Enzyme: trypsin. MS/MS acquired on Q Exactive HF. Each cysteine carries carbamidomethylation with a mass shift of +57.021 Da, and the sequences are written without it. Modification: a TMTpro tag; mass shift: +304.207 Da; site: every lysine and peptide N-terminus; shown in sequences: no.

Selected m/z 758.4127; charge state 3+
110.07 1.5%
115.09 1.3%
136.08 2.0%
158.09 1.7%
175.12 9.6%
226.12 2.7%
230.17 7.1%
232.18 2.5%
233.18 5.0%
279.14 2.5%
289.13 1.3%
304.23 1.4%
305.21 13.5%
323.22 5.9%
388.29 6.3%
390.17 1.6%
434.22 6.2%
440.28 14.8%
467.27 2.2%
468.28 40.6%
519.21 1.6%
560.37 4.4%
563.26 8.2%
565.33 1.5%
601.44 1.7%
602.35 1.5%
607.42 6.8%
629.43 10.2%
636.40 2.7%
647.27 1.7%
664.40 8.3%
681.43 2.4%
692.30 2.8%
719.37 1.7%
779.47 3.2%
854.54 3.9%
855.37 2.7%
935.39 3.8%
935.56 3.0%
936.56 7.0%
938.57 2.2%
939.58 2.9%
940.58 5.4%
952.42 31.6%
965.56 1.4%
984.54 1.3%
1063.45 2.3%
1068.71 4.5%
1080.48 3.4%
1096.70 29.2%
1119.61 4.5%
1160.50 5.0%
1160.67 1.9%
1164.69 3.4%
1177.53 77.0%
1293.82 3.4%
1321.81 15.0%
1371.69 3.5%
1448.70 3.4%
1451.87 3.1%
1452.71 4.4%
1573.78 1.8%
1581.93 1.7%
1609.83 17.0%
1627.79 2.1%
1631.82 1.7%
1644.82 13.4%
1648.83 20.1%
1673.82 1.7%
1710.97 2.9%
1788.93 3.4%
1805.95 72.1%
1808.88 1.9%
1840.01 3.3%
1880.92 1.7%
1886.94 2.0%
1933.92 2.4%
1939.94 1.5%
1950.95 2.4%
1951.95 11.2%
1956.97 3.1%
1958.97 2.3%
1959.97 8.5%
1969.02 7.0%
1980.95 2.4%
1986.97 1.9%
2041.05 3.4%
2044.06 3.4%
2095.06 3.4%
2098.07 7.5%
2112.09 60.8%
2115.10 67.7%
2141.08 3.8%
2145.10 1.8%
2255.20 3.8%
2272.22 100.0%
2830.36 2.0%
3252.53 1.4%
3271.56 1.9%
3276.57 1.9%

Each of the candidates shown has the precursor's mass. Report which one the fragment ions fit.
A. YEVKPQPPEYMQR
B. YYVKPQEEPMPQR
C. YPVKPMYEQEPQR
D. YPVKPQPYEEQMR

D; YPVKPQPYEEQMR. Matched ions (b and y): 5 for A, 3 for B, 9 for C and 19 for D.

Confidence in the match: 0.99
What each peak is:
mz,ion
175.12,y1
434.22,y3
563.26,y4
692.30,y5
855.37,y6
952.42,y7
1080.48,y8
1177.53,y9
1609.83,y10
1805.95,y12
468.28,b1
565.33,b2
664.40,b3
1096.70,b4
1321.81,b6
1581.93,b8
1710.97,b9
1840.01,b10
984.54,b11 2+
158.09,y1-NH3
289.13,y2-NH3
935.39,y7-NH3
1063.45,y8-NH3
1160.50,y9-NH3
1788.93,y12-NH3
440.28,a1
636.40,a3
1068.71,a4
1293.82,a6
226.12,int. PQ
390.17,int. PYE
519.21,int. PYEE
629.43,int. PVK
647.27,int. PYEEQ
854.54,int. PVKPQ
136.08,imm(Y)
305.21,whole tag